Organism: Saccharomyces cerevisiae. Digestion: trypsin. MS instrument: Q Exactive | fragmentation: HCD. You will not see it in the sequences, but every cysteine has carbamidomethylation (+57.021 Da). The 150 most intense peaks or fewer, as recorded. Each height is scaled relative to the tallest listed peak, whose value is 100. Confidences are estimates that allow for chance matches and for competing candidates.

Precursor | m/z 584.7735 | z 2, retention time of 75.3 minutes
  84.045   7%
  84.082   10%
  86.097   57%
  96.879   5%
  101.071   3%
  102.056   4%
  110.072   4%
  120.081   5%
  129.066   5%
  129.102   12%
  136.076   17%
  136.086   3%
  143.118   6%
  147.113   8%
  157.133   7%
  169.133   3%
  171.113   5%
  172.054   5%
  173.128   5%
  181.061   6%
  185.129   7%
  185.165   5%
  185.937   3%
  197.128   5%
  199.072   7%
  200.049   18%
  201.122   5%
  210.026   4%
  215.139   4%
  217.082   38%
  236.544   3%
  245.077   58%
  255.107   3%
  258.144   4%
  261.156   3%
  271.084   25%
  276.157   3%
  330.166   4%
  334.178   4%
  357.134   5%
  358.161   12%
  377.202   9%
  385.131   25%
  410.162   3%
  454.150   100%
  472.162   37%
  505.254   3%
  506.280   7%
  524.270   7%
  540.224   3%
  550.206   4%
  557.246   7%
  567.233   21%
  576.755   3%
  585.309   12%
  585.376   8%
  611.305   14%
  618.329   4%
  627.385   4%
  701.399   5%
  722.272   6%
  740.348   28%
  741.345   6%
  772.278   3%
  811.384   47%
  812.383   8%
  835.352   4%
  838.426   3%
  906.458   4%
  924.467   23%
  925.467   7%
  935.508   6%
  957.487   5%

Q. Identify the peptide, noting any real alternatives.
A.
1) DELAESFTEK (confident)

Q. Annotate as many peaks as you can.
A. 245.077 -> b2, 86.097 -> imm L/I, 811.384 -> y7, 217.082 -> a2, 740.348 -> y6, 924.467 -> y8, 611.305 -> y5, 358.161 -> b3, 129.102 -> y1-H2O, 84.082 -> imm K-NH3, 377.202 -> y3, 812.383 -> y7 M+1, 147.113 -> y1, 185.129 -> int LA, 925.467 -> y8 M+1, 157.133 -> int LA-CO, 524.270 -> y4, 84.045 -> imm E-H2O, 741.345 -> y6 M+1, 120.081 -> imm F, 906.458 -> y8-H2O, 258.144 -> y2-H2O, 330.166 -> a3, 102.056 -> imm E, 276.157 -> y2

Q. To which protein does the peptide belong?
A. Sister chromatid cohesion protein PDS5 (PDS5, Q04264), residues 873 to 882.

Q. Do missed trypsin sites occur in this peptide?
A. No site was missed.

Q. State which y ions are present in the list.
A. y1, y2, y3, y4, y5, y6, y7 and y8.